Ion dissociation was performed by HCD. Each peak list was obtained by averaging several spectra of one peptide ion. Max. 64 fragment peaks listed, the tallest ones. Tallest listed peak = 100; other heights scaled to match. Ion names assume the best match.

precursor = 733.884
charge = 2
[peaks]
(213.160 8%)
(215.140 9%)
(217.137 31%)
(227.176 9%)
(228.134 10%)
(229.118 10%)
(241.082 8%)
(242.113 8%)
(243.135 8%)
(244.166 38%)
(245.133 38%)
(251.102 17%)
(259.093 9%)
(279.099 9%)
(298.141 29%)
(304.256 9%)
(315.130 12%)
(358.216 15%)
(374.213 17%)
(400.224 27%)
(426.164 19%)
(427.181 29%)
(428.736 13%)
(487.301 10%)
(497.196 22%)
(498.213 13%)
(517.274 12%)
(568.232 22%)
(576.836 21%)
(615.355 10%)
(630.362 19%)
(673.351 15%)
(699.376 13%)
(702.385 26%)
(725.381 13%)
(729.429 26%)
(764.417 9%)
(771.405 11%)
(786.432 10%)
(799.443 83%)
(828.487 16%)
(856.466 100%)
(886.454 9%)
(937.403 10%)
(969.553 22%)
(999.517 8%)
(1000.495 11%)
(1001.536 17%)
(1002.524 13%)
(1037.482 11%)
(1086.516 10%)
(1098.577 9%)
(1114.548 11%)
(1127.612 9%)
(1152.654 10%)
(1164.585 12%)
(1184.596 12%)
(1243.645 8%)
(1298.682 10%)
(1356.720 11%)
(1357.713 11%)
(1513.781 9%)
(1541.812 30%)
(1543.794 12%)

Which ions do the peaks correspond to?
y3 374.21; y4 487.30; y5 615.36; y6 702.39; y7 799.44; y7^2+ 400.22; y8 856.47; y8^2+ 428.74; y9 969.55; y10 1098.58; y12 1298.68; b5 498.21; b12 1164.59; p-NH3^2+ 725.38; int. GPS 242.11; int. PAE 298.14; int. PAEE 427.18

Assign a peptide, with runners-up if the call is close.
APAEELGPSQLAQR
Certainty: high
Not ruled out: none close

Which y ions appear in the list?
y3, y4, y5, y6, y7, y8, y9, y10 and y12.

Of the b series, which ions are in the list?
b5 and b12.